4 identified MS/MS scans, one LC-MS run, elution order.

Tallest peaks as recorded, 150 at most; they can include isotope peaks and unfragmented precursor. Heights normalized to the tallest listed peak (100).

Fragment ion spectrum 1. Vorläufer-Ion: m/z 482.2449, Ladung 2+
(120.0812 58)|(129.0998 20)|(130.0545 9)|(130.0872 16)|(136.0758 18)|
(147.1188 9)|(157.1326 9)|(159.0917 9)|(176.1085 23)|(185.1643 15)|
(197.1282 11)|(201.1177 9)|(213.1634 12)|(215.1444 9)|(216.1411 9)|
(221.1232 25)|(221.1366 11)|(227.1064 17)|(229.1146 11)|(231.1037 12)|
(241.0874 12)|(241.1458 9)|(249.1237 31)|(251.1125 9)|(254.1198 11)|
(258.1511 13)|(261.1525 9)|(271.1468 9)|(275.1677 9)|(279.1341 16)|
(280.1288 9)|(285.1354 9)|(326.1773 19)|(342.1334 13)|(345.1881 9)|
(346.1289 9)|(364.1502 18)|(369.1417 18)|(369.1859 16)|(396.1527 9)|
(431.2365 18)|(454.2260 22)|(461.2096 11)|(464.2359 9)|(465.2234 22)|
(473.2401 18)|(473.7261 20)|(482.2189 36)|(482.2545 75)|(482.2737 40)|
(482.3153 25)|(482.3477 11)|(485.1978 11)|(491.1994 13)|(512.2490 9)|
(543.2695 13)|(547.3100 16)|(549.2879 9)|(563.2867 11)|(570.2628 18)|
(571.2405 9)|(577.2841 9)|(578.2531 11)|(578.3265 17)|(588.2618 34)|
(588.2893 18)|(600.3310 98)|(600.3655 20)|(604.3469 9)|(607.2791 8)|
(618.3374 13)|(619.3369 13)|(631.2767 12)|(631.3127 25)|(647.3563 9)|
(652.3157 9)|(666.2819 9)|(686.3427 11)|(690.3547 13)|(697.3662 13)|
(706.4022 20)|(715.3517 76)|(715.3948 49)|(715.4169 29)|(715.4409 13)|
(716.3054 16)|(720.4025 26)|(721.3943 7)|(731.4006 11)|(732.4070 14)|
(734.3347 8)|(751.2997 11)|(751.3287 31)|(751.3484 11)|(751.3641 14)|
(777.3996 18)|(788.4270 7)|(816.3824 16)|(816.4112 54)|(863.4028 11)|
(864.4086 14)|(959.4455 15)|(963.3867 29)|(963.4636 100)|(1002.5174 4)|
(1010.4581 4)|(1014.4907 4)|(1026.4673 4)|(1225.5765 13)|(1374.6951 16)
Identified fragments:
ion	m/z
imm(F)	120.08
y1-NH3	130.09
b2	249.12
y2	275.17
b3	364.15
int PEVQ	454.23
b4	461.21
precursor-H2O++	473.24
precursor-NH3++	473.73
y5	600.33
y6	715.35
y7	816.41
Proposed peptide: FTDPEVQK 95%

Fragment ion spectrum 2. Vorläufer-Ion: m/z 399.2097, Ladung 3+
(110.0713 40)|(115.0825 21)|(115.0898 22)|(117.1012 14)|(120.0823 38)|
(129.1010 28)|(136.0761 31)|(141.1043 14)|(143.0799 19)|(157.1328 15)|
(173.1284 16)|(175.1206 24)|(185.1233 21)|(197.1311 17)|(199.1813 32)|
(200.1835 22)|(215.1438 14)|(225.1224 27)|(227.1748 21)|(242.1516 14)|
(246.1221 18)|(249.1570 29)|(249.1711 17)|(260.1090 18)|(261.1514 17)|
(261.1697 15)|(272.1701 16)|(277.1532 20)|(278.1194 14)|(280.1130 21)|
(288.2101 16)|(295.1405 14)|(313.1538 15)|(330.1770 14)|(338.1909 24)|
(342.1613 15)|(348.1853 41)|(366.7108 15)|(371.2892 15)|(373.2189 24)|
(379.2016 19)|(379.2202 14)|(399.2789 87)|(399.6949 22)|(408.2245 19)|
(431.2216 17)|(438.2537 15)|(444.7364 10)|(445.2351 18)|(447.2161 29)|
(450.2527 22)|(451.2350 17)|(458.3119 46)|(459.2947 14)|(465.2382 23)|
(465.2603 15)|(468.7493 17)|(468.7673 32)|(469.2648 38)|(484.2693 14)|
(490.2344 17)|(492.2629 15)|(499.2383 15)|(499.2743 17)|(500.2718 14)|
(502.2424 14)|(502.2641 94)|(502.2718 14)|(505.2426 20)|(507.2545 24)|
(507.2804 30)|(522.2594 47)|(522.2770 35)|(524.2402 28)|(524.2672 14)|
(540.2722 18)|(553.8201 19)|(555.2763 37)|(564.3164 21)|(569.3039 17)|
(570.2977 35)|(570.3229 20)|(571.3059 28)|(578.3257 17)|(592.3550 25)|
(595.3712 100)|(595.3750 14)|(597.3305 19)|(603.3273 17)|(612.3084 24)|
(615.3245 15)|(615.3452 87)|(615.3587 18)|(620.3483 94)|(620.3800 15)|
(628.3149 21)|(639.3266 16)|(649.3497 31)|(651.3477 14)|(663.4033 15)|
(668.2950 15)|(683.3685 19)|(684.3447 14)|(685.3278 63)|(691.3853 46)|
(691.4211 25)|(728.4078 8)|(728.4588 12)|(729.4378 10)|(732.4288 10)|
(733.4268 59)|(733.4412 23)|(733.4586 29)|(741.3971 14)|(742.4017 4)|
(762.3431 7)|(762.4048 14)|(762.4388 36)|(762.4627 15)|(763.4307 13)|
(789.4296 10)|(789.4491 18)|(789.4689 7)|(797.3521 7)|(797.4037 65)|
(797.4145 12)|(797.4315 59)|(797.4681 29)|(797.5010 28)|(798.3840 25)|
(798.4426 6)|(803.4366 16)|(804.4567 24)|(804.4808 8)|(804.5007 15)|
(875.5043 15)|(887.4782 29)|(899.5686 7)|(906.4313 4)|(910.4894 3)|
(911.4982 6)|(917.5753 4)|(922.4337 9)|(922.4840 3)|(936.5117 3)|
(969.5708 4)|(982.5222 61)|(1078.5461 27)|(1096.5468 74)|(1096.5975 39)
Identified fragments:
ion	m/z
imm(H)	110.07
imm(F)	120.08
y1	175.12
b2	260.11
y2	288.21
y6++	366.71
y4	458.31
y8++	468.77
y8++ isotope	469.26
y9-NH3++	540.27
y5	595.37
y6	732.43
y7	789.45
y8	936.51
y9	1096.55
Proposed peptide: VC[+57.0215]FGHHGLIR 90%

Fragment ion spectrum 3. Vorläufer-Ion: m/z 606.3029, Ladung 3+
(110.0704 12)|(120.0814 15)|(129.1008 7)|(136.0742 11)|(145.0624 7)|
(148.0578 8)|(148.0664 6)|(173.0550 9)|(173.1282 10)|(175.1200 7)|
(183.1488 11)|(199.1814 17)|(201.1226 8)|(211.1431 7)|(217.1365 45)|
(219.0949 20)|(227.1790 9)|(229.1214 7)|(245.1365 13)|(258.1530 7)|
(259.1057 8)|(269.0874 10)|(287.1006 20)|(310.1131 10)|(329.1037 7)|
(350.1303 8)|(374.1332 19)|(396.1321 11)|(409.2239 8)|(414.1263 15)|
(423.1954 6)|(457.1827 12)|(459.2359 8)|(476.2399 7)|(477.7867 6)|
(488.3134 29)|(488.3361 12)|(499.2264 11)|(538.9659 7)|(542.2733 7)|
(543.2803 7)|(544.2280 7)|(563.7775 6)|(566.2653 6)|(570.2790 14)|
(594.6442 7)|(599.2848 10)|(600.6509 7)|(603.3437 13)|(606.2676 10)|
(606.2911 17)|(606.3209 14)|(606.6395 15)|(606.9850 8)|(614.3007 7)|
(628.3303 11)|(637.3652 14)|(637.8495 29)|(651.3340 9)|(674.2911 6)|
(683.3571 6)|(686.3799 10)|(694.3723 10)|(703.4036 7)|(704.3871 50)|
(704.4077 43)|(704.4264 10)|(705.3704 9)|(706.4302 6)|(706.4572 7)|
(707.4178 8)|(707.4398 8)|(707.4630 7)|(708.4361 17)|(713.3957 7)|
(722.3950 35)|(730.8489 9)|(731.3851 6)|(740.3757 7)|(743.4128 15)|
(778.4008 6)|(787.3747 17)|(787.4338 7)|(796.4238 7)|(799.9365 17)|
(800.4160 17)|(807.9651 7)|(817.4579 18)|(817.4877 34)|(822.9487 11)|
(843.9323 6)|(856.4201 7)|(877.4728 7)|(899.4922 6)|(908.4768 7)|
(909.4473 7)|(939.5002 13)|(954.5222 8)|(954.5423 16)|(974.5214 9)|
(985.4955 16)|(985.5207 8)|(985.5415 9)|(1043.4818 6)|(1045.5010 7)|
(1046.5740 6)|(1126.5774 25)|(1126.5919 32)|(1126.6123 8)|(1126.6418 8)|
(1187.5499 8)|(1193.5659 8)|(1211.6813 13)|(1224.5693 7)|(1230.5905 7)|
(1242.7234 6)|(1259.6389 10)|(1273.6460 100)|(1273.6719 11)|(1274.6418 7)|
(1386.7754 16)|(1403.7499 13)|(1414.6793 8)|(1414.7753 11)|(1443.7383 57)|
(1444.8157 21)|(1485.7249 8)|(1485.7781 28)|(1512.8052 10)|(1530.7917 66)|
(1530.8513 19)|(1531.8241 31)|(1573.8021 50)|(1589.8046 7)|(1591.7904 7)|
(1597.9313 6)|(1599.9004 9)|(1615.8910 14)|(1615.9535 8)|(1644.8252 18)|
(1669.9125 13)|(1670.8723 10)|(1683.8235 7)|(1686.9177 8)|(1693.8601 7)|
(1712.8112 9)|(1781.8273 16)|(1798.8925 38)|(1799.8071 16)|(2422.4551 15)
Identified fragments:
ion	m/z
imm(H)	110.07
imm(F)	120.08
a2	145.06
b2	173.06
y1	175.12
a3	259.11
b3-H2O	269.09
b3	287.10
int GDH	310.11
b4	374.13
b5-NH3	414.13
int GDHI	423.20
int FGDH	457.18
y4	488.31
b6	544.23
y5	603.34
y11-H2O++	628.33
y6-H2O	686.38
y6	704.39
y13++	722.40
y7	817.49
y8	954.54
y10	1126.59
y11	1273.65
y11 isotope	1274.64
y13	1443.74
y14-H2O	1512.81
y14	1530.79
y15	1644.83
y16-H2O	1683.82
Proposed peptide: DGNSGIFGDHITDSLLR 99%

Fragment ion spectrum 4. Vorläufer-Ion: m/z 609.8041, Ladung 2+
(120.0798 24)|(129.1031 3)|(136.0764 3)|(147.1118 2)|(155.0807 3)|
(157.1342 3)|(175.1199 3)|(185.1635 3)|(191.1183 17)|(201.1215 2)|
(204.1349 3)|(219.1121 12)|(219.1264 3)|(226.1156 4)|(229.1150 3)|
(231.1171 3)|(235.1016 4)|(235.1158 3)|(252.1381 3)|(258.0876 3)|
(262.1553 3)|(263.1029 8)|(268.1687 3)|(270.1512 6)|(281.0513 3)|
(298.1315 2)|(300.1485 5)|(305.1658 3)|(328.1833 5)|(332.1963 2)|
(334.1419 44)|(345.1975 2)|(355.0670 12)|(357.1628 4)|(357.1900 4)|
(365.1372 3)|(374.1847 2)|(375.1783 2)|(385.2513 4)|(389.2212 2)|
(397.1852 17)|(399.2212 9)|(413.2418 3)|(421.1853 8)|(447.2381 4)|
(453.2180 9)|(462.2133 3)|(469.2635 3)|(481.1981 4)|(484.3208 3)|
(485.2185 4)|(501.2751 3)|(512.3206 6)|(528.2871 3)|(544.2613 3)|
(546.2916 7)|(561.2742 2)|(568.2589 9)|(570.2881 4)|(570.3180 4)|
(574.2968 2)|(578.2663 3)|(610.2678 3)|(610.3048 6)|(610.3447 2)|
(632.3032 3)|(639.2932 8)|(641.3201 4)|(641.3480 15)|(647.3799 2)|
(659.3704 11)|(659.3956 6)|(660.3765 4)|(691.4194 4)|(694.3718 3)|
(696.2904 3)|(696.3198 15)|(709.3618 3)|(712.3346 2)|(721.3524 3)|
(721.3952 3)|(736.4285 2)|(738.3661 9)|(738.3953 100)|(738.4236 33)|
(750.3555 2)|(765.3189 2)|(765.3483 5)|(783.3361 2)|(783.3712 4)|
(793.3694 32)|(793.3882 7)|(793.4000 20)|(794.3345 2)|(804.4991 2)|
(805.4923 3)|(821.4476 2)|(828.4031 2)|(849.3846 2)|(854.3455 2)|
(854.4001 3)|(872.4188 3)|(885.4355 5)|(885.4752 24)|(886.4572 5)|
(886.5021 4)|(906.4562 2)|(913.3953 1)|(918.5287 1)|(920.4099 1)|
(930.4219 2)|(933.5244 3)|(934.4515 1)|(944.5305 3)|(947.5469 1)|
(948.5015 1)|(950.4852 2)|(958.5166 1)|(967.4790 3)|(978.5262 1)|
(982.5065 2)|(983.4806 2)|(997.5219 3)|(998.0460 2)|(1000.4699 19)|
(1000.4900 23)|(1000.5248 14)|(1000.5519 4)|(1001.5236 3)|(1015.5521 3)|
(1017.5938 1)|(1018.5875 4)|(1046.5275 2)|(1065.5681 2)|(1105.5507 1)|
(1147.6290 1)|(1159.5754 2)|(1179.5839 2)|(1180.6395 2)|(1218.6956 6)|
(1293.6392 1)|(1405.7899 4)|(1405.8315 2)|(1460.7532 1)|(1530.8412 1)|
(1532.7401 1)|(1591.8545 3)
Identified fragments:
ion	m/z
imm(F)	120.08
y1	175.12
a2	191.12
b2	219.11
y2-NH3	305.17
b3	334.14
y3	469.26
y4	570.32
y9++	574.30
b5	578.27
y5	641.35
y6-NH3	721.35
y6	738.40
b7	750.36
y7	885.48
y8-NH3	983.48
y8	1000.49
Proposed peptide: AFDFPATFFR 99%

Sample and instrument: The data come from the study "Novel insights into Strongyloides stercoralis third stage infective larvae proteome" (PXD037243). Origin (species): Strongyloides stercoralis. The study characterises the proteome of Strongyloides stercoralis infective third-stage larvae (iL3) cultured from the stool of an infected person. Identified proteins were annotated by GO and InterPro terms and screened for low homology and predicted B-cell epitopes to propose serodiagnostic candidates. There is no comparison between conditions. Experimental condition: material: infective third-stage larvae (iL3); time: 3 days agar plate culture; extract: RapiGest SF in TEAB lysate, tryptic digest. Enzyme used for proteolysis: trypsin. What were the spectra measured on? TripleTOF 5600.